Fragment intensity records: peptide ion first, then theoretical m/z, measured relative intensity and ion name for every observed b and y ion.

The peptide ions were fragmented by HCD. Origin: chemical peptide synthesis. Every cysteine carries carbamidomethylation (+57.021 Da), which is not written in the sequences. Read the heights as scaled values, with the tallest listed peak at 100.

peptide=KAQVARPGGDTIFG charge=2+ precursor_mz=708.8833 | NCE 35
(200.139 : 28) [b2]
(223.108 : 99) [y2]
(328.198 : 18) [b3]
(427.266 : 13) [b4]
(490.767 : 53) [b10++]
(498.303 : 8) [b5]
(541.291 : 100) [b11++]
(597.833 : 44) [b12++]
(654.405 : 29) [b6]
(671.367 : 8) [b13++]
(763.362 : 10) [y8]
(980.527 : 52) [b10]
(990.500 : 52) [y10]
(1081.575 : 66) [b11]
(1089.569 : 35) [y11]
(1194.659 : 32) [b12]
(1217.627 : 32) [y12]
(1288.664 : 41) [y13]

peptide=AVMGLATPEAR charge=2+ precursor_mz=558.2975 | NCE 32
(171.113 : 38) [b2]
(175.119 : 5) [y1]
(246.156 : 15) [y2]
(287.153 : 2) [y5++]
(302.153 : 20) [b3]
(359.175 : 14) [b4]
(375.199 : 1) [y3]
(472.251 : 45) [y4]
(472.259 : 45) [b5]
(473.245 : 8) [y9++]
(543.296 : 2) [b6]
(573.299 : 48) [y5]
(644.336 : 100) [y6]
(644.344 : 100) [b7]
(757.420 : 24) [y7]
(814.442 : 96) [y8]
(945.482 : 60) [y9]

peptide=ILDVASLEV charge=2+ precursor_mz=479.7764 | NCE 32
(118.086 : 100) [y1]
(227.175 : 11) [b2]
(247.129 : 6) [y2]
(342.202 : 7) [b3]
(599.340 : 45) [b6]
(617.350 : 31) [y6]
(712.424 : 15) [b7]
(841.467 : 16) [b8]

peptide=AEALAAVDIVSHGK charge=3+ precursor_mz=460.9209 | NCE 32
(147.113 : 2) [y1]
(201.087 : 100) [b2]
(204.134 : 14) [y2]
(272.124 : 33) [b3]
(320.692 : 2) [y6++]
(341.193 : 32) [y3]
(378.206 : 3) [y7++]
(385.208 : 7) [b4]
(427.740 : 16) [y8++]
(428.225 : 56) [y4]
(456.245 : 8) [b5]
(463.259 : 14) [y9++]
(498.777 : 22) [y10++]
(527.282 : 60) [b6]
(527.294 : 60) [y5]
(555.319 : 11) [y11++]
(590.838 : 3) [y12++]
(640.378 : 36) [y6]
(755.405 : 97) [y7]
(854.462 : 48) [b9]
(854.473 : 48) [y8]
(925.510 : 40) [y9]
(996.547 : 41) [y10]

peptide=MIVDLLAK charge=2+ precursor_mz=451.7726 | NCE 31
(147.113 : 8) [y1]
(218.150 : 22) [y2]
(245.132 : 21) [b2]
(331.234 : 14) [y3]
(344.200 : 1) [b3]
(386.252 : 1) [y7++]
(444.318 : 20) [y4]
(459.227 : 2) [b4]
(559.345 : 20) [y5]
(572.311 : 1) [b5]
(658.413 : 100) [y6]
(771.497 : 28) [y7]

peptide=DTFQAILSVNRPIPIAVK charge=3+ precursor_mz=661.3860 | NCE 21
(147.113 : 4) [y1]
(217.082 : 15) [b2]
(364.150 : 4) [b3]
(492.209 : 12) [b4]
(553.856 : 8) [y10++]
(563.246 : 15) [b5]
(597.372 : 30) [y11++]
(653.914 : 57) [y12++]
(710.456 : 57) [y13++]
(737.492 : 5) [y7]
(745.974 : 100) [y14++]
(789.414 : 6) [b7]
(810.004 : 57) [y15++]
(883.538 : 26) [y16++]

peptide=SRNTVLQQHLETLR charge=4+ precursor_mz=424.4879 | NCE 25
(175.119 : 5) [y1]
(230.119 : 6) [b4++]
(279.653 : 2) [b5++]
(358.183 : 4) [b3]
(379.884 : 5) [y9+++]
(384.722 : 4) [y6++]
(389.251 : 5) [y3]
(448.751 : 4) [y7++]
(459.231 : 48) [b4]
(512.780 : 11) [y8++]
(518.293 : 7) [y4]
(558.299 : 18) [b5]
(569.322 : 100) [y9++]
(618.857 : 3) [y10++]
(631.377 : 8) [y5]
(671.383 : 1) [b6]
(768.436 : 11) [y6]
(896.495 : 10) [y7]

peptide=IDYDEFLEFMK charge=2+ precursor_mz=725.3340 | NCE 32
(147.113 : 28) [y1]
(229.118 : 100) [b2]
(278.153 : 31) [y2]
(425.222 : 76) [y3]
(507.209 : 8) [b4]
(554.264 : 61) [y4]
(636.251 : 5) [b5]
(667.348 : 47) [y5]
(783.320 : 14) [b6]
(814.417 : 67) [y6]
(943.459 : 59) [y7]
(1058.486 : 83) [y8]
(1221.550 : 90) [y9]
(1336.577 : 85) [y10]

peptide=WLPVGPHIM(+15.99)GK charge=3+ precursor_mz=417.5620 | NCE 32
(147.113 : 13) [y1]
(204.134 : 18) [y2]
(300.171 : 14) [b2]
(301.160 : 13) [y5++]
(349.686 : 20) [y6++]
(351.170 : 23) [y3]
(378.197 : 55) [y7++]
(427.731 : 35) [y8++]
(464.254 : 24) [y4]
(476.258 : 100) [y9++]
(524.276 : 2) [b9++]
(532.800 : 11) [y10++]
(601.313 : 22) [y5]
(698.365 : 24) [y6]
(755.387 : 95) [y7]
(854.455 : 30) [y8]
(951.508 : 3) [y9]

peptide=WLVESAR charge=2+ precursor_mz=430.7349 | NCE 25
(175.119 : 5) [y1]
(246.156 : 2) [y2]
(281.153 : 1) [y5++]
(300.171 : 22) [b2]
(333.188 : 10) [y3]
(399.239 : 2) [b3]
(462.231 : 24) [y4]
(561.299 : 100) [y5]
(615.314 : 1) [b5]
(674.383 : 32) [y6]